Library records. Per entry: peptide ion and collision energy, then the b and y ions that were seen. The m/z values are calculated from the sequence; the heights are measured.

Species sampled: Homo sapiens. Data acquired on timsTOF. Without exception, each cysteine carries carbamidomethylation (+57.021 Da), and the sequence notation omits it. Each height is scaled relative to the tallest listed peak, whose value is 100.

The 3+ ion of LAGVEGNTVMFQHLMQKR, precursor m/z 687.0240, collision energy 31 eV
185.128 Th / 64 b_2, 341.218 Th / 43 b_4, 527.282 Th / 25 b_6, 742.373 Th / 40 b_8, 766.895 Th / 40 y_12(2+), 814.900 Th / 64 b_15(2+),
859.927 Th / 68 y_14(2+), 937.972 Th / 100 y_16(2+), 940.515 Th / 14 y_7, 973.490 Th / 87 y_17(2+)

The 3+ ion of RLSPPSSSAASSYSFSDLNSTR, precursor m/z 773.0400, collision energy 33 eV
357.224 Th / 40 b_3, 363.199 Th / 43 y_3, 442.235 Th / 45 b_9(2+), 477.242 Th / 54 y_4, 477.754 Th / 49 b_10(2+), 521.270 Th / 40 b_11(2+),
590.326 Th / 53 y_5, 638.362 Th / 21 b_6, 646.318 Th / 78 b_13(2+), 682.310 Th / 27 y_12(2+), 705.353 Th / 40 y_6, 753.347 Th / 34 y_14(2+),
763.368 Th / 71 b_15(2+), 792.385 Th / 60 y_7, 806.884 Th / 66 b_16(2+), 812.426 Th / 46 b_8, 883.463 Th / 51 b_9, 920.939 Th / 82 b_18(2+),
939.453 Th / 26 y_8, 954.500 Th / 47 b_10, 977.961 Th / 32 b_19(2+), 1021.477 Th / 28 b_20(2+), 1026.485 Th / 30 y_9, 1041.532 Th / 18 b_11,
1072.000 Th / 100 b_21(2+), 1128.564 Th / 45 b_12, 1189.548 Th / 20 y_10, 1276.580 Th / 19 y_11, 1291.628 Th / 18 b_13, 1363.612 Th / 33 y_12,
1434.650 Th / 24 y_13, 1525.728 Th / 53 b_15

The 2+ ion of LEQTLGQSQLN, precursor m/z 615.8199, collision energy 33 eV
243.134 Th / 100 b_2, 246.145 Th / 50 y_2, 371.193 Th / 51 b_3, 374.203 Th / 55 y_3, 472.240 Th / 60 b_4, 585.324 Th / 51 b_5,
589.294 Th / 43 y_5, 642.346 Th / 30 b_6, 646.315 Th / 18 y_6, 759.400 Th / 14 y_7, 770.404 Th / 47 b_7, 857.436 Th / 61 b_8,
860.447 Th / 32 y_8, 985.495 Th / 54 b_9

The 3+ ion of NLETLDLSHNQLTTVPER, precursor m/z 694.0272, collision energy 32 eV
228.134 Th / 100 b_2, 351.693 Th / 56 y_6(2+), 357.177 Th / 57 b_3, 401.214 Th / 40 y_3, 458.225 Th / 46 b_4, 500.283 Th / 57 y_4,
571.309 Th / 30 b_5, 601.330 Th / 25 y_5, 633.310 Th / 64 b_11(2+), 641.331 Th / 59 y_11(2+), 686.336 Th / 19 b_6, 697.873 Th / 53 y_12(2+),
702.378 Th / 91 y_6, 740.376 Th / 74 b_13(2+), 755.386 Th / 63 y_13(2+), 799.420 Th / 21 b_7, 811.928 Th / 20 y_14(2+), 815.462 Th / 87 y_7,
862.452 Th / 90 y_15(2+), 926.974 Th / 86 y_16(2+), 943.521 Th / 28 y_8, 1057.564 Th / 43 y_9, 1194.623 Th / 25 y_10, 1265.612 Th / 36 b_11,
1281.655 Th / 26 y_11

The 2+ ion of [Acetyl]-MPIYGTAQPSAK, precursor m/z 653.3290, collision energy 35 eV
271.111 Th / 52 b_2, 384.195 Th / 33 b_3, 604.280 Th / 54 b_5, 702.378 Th / 100 y_7, 922.463 Th / 29 y_9, 1035.547 Th / 21 y_10

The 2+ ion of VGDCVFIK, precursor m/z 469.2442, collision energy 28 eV
272.124 Th / 8 b_3, 407.265 Th / 19 y_3, 432.155 Th / 15 b_4, 506.334 Th / 5 y_4, 531.223 Th / 4 b_5, 666.364 Th / 15 y_5,
678.292 Th / 5 b_6, 781.391 Th / 19 y_6, 791.376 Th / 4 b_7, 838.413 Th / 100 y_7

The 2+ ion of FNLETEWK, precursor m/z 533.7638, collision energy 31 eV
262.119 Th / 52 b_2, 333.192 Th / 28 y_2, 375.203 Th / 16 b_3, 563.282 Th / 46 y_4, 692.325 Th / 75 y_5, 805.409 Th / 68 y_6,
919.452 Th / 100 y_7, 920.415 Th / 14 b_7

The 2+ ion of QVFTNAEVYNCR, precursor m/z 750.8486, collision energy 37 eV
228.134 Th / 24 b_2, 335.150 Th / 32 y_2, 375.203 Th / 19 b_3, 449.193 Th / 17 y_3, 476.250 Th / 16 b_4, 612.256 Th / 100 y_4,
711.324 Th / 41 y_5, 790.373 Th / 13 b_7, 840.367 Th / 19 y_6, 889.441 Th / 25 b_8, 911.404 Th / 27 y_7, 1025.447 Th / 19 y_8,
1126.495 Th / 20 y_9, 1273.563 Th / 21 y_10

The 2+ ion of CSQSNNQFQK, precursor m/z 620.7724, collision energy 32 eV
248.070 Th / 71 b_2, 275.171 Th / 44 y_2, 376.129 Th / 69 b_3, 422.240 Th / 69 y_3, 463.161 Th / 46 b_4, 550.298 Th / 74 y_4,
577.203 Th / 48 b_5, 664.341 Th / 31 y_5, 778.384 Th / 34 y_6, 819.305 Th / 100 b_7, 865.416 Th / 79 y_7, 966.373 Th / 41 b_8,
993.475 Th / 64 y_8, 1080.507 Th / 21 y_9